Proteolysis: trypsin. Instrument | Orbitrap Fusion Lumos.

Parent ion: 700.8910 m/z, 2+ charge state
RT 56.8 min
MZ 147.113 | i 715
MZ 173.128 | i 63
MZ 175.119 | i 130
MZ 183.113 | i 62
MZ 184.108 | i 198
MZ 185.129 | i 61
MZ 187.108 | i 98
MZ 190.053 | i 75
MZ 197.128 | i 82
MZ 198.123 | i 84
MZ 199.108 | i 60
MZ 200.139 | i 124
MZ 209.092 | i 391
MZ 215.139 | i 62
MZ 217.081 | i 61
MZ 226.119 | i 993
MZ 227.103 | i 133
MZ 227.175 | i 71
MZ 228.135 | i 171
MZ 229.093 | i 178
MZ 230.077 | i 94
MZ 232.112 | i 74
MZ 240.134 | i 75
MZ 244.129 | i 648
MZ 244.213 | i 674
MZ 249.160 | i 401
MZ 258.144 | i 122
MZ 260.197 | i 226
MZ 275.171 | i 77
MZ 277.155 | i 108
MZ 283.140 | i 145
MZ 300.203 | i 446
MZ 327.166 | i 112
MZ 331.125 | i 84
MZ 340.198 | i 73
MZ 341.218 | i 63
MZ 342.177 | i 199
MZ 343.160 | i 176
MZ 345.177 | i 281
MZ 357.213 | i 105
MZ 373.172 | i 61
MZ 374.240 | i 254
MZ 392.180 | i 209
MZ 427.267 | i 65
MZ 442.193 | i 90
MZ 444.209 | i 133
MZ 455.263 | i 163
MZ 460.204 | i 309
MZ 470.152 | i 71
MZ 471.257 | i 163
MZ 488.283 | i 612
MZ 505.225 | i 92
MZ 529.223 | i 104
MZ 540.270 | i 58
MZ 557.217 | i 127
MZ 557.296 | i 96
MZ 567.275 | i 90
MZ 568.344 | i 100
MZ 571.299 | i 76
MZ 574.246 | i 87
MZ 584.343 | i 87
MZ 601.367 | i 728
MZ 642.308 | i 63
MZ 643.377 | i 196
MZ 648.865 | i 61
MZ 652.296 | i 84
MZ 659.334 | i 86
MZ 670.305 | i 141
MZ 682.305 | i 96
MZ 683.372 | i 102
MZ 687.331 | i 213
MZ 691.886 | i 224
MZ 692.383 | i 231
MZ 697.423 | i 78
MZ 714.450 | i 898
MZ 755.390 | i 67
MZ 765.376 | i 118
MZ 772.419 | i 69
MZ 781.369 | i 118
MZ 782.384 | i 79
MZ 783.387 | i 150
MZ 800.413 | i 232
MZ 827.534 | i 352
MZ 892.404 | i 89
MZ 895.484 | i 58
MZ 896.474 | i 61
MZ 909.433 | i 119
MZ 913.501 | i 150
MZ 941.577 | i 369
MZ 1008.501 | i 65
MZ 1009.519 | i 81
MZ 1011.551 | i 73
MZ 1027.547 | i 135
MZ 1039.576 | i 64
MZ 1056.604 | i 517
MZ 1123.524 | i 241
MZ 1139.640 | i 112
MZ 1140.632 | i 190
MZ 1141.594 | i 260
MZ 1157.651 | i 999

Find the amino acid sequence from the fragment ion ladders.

From precursor m/z 700.8910 and charge 2+, the neutral mass comes to 1399.767 Da.

y ions read from the C-terminal end; the starting point is water plus a proton (19.018):
y1 147.113: +128.095 = K
y2 260.197: +113.084 = L/I
y3 374.240: +114.043 = N
y4 488.283: +114.043 = N
y5 601.367: +113.084 = L/I
y6 714.450: +113.083 = L/I
y7 827.534: +113.084 = L/I
y8 941.577: +114.043 = N
y9 1056.604: +115.027 = D
y10 1157.651: +101.047 = T
Step from the last y ion to MH+: 243.12 = a gap that may be D + K, or R + S (this step gives no order)

Start at 1.007 (a proton) and follow the b series from the N-terminus:
b2 244.129: +243.122 = a gap that may be D + K, or R + S (this step gives no order)
b3 345.177: +101.048 = T
b4 460.204: +115.027 = D
b5 574.246: +114.042 = N
b6 687.331: +113.085 = L/I
b7 800.413: +113.082 = L/I
b8 913.501: +113.088 = L/I
b9 1027.547: +114.046 = N
b10 1141.594: +114.047 = N
Spacing between the final b ion and MH+ minus water: 241.17 = a gap that may be K + L/I (this step gives no order)

These singly charged ions give only part of the sequence: [243.122]TDNLLLNNLK. Leu and Ile weigh the same, so both are written L.

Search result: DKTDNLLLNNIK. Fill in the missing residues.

The gap of 243.122 is DK, calculated 243.122.
Whole peptide: calculated 1399.767 Da, measured 1399.767.

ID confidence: very strong
Annotated peaks: 147.113 -> y1 | 200.139 -> internal NL-CO | 217.081 -> internal TD | 226.119 -> b2-H2O | 227.103 -> b2-NH3 | 227.175 -> internal LL | 228.135 -> internal NL | 229.093 -> internal NN | 230.077 -> internal DN | 244.129 -> b2 | 260.197 -> y2 | 327.166 -> b3-H2O | 331.125 -> internal TDN | 341.218 -> internal NLL | 342.177 -> internal LNN | 343.160 -> internal DNL | 345.177 -> b3 | 357.213 -> y3-NH3 | 374.240 -> y3 | 442.193 -> b4-H2O | 444.209 -> internal TDNL | 455.263 -> internal LLNN | 460.204 -> b4 | 471.257 -> y4-NH3 | 488.283 -> y4 | 557.217 -> b5-NH3 | 571.299 -> b10++ | 574.246 -> b5 | 584.343 -> y5-NH3 | 601.367 -> y5 | 643.377 -> y11++ | 659.334 -> a6 | 670.305 -> b6-NH3 | 687.331 -> b6 | 691.886 -> parent-H2O++ | 692.383 -> parent-NH3++ | 697.423 -> y6-NH3 | 714.450 -> y6 | 772.419 -> a7 | 783.387 -> b7-NH3 | 800.413 -> b7 | 827.534 -> y7 | 895.484 -> b8-H2O | 896.474 -> b8-NH3 | 913.501 -> b8 | 941.577 -> y8 | 1027.547 -> b9 | 1039.576 -> y9-NH3 | 1056.604 -> y9 | 1139.640 -> y10-H2O | 1140.632 -> y10-NH3 | 1141.594 -> b10 | 1157.651 -> y10
Apparently also in the isolation window: YLDVQVDYEGAK (2+), giving 275.171 -> y3 | 277.155 -> b2 | 392.180 -> b3 | 567.275 -> y5 | 682.305 -> y6 | 781.369 -> y7 | 909.433 -> y8 | 1008.501 -> y9 | 1123.524 -> y10